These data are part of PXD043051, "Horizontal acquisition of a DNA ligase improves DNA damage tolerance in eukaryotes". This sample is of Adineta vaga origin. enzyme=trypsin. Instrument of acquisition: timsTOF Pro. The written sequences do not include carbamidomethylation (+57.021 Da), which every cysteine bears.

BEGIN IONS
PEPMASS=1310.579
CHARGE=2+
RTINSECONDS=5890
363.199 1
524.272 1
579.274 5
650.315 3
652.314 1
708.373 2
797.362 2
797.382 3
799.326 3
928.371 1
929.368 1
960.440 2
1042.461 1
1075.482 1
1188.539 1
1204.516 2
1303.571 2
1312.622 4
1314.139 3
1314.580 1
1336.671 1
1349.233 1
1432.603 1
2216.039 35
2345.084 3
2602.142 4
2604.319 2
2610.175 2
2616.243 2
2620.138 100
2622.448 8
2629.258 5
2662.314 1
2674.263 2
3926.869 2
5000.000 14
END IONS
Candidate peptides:
1) DCEPPSLELFDLEDYFASETSR, confident
Calculated monoisotopic mass: 2619.1323 Da; Intensity explained: 73%; Bond coverage: 13 of 21; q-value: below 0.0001; Order not fixed by the main ion series: D1-C2, P4-L7, L9-F10, S18-E19, T20-R22
Labelled peaks: 363.199 [y3], 579.274 [y5], 650.315 [y6], 797.382 [y7], 960.440 [y8], 1075.482 [y9], 1204.516 [y10], 1432.603 [y12], 2216.039 [y19], 2345.084 [y20], 799.326 [b7], 928.371 [b8], 1188.539 [b10], 1303.571 [b11], 2620.138 [parent], 524.272 [int. PPSLE]